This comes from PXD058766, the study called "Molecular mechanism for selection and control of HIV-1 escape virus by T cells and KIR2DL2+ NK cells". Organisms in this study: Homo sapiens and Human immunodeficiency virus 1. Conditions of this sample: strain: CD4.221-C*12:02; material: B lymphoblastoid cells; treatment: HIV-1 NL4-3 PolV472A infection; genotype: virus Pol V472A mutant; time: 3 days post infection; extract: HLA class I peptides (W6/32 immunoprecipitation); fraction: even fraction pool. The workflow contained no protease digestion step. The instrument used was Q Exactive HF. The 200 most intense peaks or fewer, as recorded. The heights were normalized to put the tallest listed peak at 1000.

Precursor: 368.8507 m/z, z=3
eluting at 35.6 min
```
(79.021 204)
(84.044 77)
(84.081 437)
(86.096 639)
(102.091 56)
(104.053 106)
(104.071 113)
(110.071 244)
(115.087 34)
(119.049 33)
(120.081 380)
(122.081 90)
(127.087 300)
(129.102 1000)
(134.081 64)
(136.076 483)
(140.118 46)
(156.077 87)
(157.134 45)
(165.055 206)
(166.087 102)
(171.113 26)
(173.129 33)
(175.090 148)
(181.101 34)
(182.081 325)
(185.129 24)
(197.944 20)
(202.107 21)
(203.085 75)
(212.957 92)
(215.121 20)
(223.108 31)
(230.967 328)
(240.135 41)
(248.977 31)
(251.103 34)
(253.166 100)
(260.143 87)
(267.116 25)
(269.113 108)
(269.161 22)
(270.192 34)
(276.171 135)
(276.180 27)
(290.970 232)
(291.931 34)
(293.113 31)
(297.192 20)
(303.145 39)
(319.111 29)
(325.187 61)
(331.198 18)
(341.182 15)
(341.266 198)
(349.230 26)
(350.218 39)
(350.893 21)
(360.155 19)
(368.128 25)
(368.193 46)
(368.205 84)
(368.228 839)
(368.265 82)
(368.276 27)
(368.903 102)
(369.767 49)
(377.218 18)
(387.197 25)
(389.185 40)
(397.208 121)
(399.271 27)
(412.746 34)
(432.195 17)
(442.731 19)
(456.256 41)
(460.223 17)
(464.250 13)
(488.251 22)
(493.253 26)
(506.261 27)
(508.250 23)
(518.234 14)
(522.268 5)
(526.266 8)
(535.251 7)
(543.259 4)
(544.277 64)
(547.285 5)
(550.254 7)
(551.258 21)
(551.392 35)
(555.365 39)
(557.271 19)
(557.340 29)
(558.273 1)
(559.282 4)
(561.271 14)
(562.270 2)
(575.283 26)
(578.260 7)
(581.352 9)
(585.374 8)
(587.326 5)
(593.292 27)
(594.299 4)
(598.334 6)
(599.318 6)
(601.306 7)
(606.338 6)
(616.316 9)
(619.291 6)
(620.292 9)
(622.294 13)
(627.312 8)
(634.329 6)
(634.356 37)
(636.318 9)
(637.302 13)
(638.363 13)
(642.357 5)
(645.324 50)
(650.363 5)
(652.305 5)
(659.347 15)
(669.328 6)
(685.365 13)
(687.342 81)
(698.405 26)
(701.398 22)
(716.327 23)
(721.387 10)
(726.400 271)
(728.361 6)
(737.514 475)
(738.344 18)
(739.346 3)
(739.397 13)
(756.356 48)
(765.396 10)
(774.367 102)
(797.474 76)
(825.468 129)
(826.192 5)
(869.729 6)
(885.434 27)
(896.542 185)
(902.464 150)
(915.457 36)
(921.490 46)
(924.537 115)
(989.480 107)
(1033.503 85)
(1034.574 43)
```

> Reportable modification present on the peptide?
Nope.

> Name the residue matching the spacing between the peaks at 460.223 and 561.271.
Gap 101.048: threonine (T), residue mass 101.048.

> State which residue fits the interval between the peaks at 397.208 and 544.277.
The gap is 147.069, which matches phenylalanine (F), residue mass 147.068.

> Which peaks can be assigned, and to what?
182.081 (y1), 269.113 (y2), 397.208 (y3), 544.277 (y4), 645.324 (y5), 774.367 (y6), 902.464 (y7), 1033.503 (y8), 203.085 (b2), 460.223 (b4), 561.271 (b5), 251.103 (y2-H2O), 526.266 (y4-H2O), 627.312 (y5-H2O), 756.356 (y6-H2O), 885.434 (y7-NH3), 442.731 (y7-H2O^2), 508.250 (y8-H2O^2), 543.259 (b5-H2O), 175.090 (a2), 377.218 (internal TFK), 389.185 (internal MKE), 464.250 (internal TFKS), 506.261 (internal KETF), 84.044 (Imm-E-H2O), 84.081 (Imm-K-NH3), 104.053 (Imm-M), 120.081 (Imm-F), 136.076 (Imm-Y), 562.270 (b5 isotope)

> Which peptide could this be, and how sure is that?
- AMKETFKSY 99%

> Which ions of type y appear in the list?
y1, y2, y3, y4, y5, y6, y7 and y8.

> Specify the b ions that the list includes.
b2, b4 and b5.

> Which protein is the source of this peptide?
Glutamine and serine-rich protein 1 (QSER1, Q2KHR3, Homo sapiens), residues 1544 to 1552.